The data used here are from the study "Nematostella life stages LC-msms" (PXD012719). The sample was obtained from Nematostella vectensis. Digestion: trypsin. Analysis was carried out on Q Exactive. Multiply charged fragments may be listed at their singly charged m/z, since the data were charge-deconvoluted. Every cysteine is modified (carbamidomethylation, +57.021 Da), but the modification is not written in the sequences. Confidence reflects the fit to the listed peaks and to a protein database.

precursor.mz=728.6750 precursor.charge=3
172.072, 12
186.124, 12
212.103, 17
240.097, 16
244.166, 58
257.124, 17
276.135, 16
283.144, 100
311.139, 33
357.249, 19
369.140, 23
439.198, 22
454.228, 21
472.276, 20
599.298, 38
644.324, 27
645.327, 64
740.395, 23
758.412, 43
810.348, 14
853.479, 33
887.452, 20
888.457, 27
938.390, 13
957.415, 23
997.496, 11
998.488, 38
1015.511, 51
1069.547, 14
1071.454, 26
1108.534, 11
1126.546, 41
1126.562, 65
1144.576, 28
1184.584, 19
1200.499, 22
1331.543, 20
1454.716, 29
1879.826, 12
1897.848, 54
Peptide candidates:
1. TGKPNIELMENFCDEMKK [0.90]
PTMs: only the fixed ones
Chemical formula: C92H150N24O31S3
Calculated mass: 2183.0061 Da
Precursor error: -1.3 ppm
Intensity explained: 20%
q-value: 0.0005
Protein: Protein NDRG3 (NEMVEDRAFT_v1g247562, A7SUY2)
Location: 192-209
Species: Nematostella vectensis
Precursor neutral mass: 2183.003 Da
Fragment ions: y6 810.35, y7 957.42, y8 1071.45, y9 1200.50, y10 1331.54, y15 1897.85, b7 740.40, b8 853.48, y15-H2O 1879.83